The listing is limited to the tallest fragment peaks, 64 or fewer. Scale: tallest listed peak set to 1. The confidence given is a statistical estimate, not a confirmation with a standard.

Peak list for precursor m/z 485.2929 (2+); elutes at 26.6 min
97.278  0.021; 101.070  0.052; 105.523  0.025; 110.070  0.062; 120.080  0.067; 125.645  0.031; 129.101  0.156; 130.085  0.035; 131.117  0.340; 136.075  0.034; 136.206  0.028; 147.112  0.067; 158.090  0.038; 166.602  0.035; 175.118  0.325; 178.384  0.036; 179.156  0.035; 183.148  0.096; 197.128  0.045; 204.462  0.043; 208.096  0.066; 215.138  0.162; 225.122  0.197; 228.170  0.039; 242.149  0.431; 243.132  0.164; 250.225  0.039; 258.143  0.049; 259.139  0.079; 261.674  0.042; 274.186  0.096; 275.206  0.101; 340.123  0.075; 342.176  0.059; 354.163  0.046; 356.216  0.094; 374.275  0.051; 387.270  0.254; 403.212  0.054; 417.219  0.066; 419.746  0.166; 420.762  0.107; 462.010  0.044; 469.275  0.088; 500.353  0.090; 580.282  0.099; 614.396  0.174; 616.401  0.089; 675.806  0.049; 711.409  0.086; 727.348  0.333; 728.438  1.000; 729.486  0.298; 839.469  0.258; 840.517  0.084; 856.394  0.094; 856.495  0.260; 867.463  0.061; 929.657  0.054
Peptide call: IQNNILVR
Match confidence: 0.99
Mods: none
Chemical formula: C42H76N14O12
Theoretical neutral mass: 968.5767 Da
Matched intensity: 46%
Backbone bonds with an ion: 7 of 7
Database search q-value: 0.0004
Assigned peaks: 101.07: Imm-Q, 158.09: y1-NH3, 175.12: y1, 225.12: b2-NH3, 242.15: b2, 274.19: y2, 342.18: NNI internal, 387.27: y3, 500.35: y4, 614.40: y5, 711.41: y6-NH3, 728.44: y6, 839.47: y7-NH3, 856.50: y7

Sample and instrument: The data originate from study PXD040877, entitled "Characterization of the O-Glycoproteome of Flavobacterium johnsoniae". The sample originates from Flavobacterium johnsoniae UW101. The sample: strain: UW101; material: soluble fraction; extract: SDS-PAGE gel bands, trypsin digest. The sample was digested using trypsin. The instrument in this experiment was Orbitrap Fusion Lumos.